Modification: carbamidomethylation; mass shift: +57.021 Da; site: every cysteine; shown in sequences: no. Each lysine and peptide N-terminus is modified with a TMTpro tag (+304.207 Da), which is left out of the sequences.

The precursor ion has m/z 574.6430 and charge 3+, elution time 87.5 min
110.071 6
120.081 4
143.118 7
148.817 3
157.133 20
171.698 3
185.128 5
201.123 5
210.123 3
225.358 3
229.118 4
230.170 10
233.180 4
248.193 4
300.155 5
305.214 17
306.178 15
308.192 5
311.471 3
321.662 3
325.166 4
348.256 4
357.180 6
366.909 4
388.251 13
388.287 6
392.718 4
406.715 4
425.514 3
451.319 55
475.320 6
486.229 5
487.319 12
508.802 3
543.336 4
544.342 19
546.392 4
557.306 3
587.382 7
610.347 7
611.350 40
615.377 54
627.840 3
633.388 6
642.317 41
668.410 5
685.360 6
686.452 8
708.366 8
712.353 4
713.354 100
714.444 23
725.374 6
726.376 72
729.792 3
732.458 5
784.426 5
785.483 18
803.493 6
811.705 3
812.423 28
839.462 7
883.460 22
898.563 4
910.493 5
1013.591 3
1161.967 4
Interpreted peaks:
internal-AL-CO 157.133
internal-AL 185.128
internal-LD-CO 201.123
internal-LD 229.118
internal-ALD 300.155
whole tag 305.214
y2^2 306.178
y1 451.319
b1 486.229
b2-H3PO4 487.319
b3-H3PO4 544.342
a2 557.306
y2 611.350
b4-H3PO4 615.377
b3 642.317
a4 685.360
y3-H2O 708.366
b4 713.354
b5-H3PO4 714.444
y3 726.376
a5 784.426
b6-H3PO4 785.483
b5 812.423
y4 839.462
b6 883.460
b7-H3PO4 898.563
y5 910.493
b8-H3PO4 1013.591
Top hit: T(ph)VGAVALDCK, probability 0.99
Calculated monoisotopic mass: 1720.9080 Da | Intensity explained: 76% | Backbone bonds with an ion: 8 of 9 | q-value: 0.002 | Source protein: Isoaspartyl peptidase/L-asparaginase (Asrgl1, Q8VI04) | Position in protein: 191-200 | Measured neutral mass: 1720.907 Da | Order taken from the database: V2-G3

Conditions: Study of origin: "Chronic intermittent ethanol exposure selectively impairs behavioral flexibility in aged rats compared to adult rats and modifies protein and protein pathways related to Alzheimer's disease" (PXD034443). Derived from Rattus norvegicus. Experimental condition: material: hippocampus; time: aged (70 weeks old at start); extract: phosphopeptide enrichment; tmt mix: ethanol gavage and water gavage rats; fraction: 11. The peptides come from proteins digested with trypsin. Acquired on Q Exactive HF.